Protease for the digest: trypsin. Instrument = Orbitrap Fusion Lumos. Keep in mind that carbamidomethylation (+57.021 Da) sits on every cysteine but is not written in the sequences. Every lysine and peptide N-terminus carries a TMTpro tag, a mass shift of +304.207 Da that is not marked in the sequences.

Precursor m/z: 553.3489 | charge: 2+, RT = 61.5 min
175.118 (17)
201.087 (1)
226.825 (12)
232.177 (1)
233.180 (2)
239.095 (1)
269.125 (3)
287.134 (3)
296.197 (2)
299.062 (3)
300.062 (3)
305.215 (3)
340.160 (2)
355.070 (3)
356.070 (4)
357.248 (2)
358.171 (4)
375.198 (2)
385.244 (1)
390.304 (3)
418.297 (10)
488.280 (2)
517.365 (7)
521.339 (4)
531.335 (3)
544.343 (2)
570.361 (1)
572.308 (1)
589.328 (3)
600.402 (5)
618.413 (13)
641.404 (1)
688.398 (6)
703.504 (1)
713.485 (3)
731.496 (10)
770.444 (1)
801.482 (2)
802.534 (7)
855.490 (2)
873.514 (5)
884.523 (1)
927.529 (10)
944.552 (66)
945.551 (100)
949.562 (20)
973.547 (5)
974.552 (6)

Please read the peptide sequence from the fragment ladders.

Precursor (2+) at m/z 553.3489: neutral mass 1104.683 Da.

y series, reading in from the C-terminus, initial value water plus a proton (19.018):
y1 175.118: +156.100 = R
y3 375.198: +200.080 = possibly A + E
y4 488.280: +113.082 = L/I
y5 589.328: +101.048 = T
y6 688.398: +99.070 = V
Delta mass, final y ion to intact peptide (MH+): 417.29 = L/I with the terminal +304.21

Starting from a proton (1.007), the b series reads from the N-terminus:
b1 418.297: +417.290 = L/I with the terminal +304.21
b2 517.365: +99.068 = V
b3 618.413: +101.048 = T
b4 731.496: +113.083 = L/I
b5 802.534: +71.038 = A
Last b ion to whole peptide (MH+, less water): 285.15 = possibly E + R, or V + W

Joining the ladders at b 802.534 and y 175.118: 129.05 = E

It matches LVTLAER, which is 1104.683 Da by calculation. The steps do not tell L from I, so the letters chosen there are not shown by the ladders.

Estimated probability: 0.99
Marked peaks: y1+ = 175.118 | y3+ = 375.198 | y4+ = 488.280 | y5+ = 589.328 | y6+ = 688.398 | b1+ = 418.297 | b2+ = 517.365 | b3+ = 618.413 | b4+ = 731.496 | b5+ = 802.534 | y2-NH3+ = 287.134 | y3-NH3+ = 358.171 | y5-NH3+ = 572.308 | b3-H2O+ = 600.402 | b4-H2O+ = 713.485 | a1+ = 390.304 | a4+ = 703.504 | precursor-H2O++ = 544.343 | internal VTLA = 385.244 | whole tag = 305.215